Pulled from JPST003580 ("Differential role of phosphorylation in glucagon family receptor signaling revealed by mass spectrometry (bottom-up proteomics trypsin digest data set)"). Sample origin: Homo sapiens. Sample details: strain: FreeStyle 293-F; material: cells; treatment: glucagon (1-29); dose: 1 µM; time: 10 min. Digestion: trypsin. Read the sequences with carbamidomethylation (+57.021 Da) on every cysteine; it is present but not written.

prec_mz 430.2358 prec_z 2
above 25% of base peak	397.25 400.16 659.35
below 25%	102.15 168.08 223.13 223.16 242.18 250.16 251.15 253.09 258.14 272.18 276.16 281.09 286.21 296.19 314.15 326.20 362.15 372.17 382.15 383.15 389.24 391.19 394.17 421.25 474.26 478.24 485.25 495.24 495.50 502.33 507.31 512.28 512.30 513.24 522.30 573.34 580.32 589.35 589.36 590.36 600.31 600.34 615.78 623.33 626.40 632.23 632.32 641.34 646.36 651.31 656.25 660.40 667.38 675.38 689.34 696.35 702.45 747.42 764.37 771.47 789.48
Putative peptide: unidentified